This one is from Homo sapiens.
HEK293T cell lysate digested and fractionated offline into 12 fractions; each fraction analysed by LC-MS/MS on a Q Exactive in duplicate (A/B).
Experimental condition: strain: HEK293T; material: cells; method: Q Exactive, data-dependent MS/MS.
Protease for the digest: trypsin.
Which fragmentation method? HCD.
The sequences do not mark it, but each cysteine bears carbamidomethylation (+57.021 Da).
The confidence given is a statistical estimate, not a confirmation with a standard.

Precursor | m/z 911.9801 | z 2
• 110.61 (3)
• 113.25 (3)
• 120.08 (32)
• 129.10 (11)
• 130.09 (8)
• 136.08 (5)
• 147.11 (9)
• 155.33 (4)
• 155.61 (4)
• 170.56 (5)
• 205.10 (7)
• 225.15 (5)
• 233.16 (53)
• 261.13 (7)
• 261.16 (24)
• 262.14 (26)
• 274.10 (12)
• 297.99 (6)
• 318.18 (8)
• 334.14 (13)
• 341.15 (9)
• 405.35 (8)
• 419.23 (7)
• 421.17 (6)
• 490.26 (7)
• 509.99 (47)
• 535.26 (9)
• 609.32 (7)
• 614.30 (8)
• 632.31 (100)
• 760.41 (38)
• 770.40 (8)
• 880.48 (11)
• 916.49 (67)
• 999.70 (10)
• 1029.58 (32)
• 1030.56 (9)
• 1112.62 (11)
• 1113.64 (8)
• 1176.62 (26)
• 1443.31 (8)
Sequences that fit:
  IFGESIM(+15.99)IGVKPCIDK - confident, 99%
Mods: oxidation on M7
Molecular formula: C81H135N19O24S2
Theoretical neutral mass: 1821.9369 Da
Precursor mass error: +4.8 ppm
From protein: Nucleoporin NUP35 (NUP35, Q8NFH5)
Position in protein: 231-246
Taxon: Homo sapiens
Order not shown by the fragments: I1-F2, E4-I6, G9-V10, C13-I14
Fragment annotation:
  632.31 y5
  916.49 y8
  233.16 a2
  760.41 y6
  1029.58 y9
  120.08 F immonium
  262.14 y2
  1176.62 y10
  261.16 b2
  334.14 int FGE
  129.10 y1-H2O
  1112.62 y10-CH4SO
  147.11 y1
  535.26 y4
  318.18 b3
  130.09 y1-NH3
  614.30 y5-H2O
  261.13 int IM(+15.99)
  205.10 int FG
  421.17 int FGES